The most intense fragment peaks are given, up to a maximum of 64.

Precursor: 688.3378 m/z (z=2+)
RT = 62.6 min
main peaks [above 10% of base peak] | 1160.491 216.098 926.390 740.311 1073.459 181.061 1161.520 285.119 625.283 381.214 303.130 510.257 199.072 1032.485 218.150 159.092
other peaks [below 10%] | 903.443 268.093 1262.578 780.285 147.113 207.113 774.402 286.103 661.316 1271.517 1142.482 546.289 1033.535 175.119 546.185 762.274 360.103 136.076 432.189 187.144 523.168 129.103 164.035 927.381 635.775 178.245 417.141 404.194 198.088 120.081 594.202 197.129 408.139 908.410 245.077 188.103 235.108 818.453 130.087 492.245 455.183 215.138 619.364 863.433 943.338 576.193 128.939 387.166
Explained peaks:
175.119 y1
187.144 a2
197.129 b2-H2O
215.138 b2
546.289 y4
661.316 y5
774.402 y6
903.443 y7
1032.485 y8
1161.520 y9
1262.578 y10
Possible identities:
1) ITEEELDELER 90%
Calculated mass: 1374.6515 Da
Cleavages seen: 8 of 10
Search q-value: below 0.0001
Precursor neutral mass: 1374.661 Da
Order not shown by the fragments: E8-E10
Looks chimeric with: SQSFWDDEYAK/2 at m/z 688.29, with y1 147.113, b2 216.098, y2 218.150, b3 303.130, y3 381.214, y4 510.257, y5 625.283, y6 740.311, y7 926.390, y8 1073.459, y9 1160.491

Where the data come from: The sample was taken from Moorella thermoacetica ATCC 39073. Sample conditions: strain: ATCC 39073. Enzyme used for proteolysis: trypsin. Tandem mass spectra were obtained on Orbitrap Fusion Lumos by means of HCD fragmentation.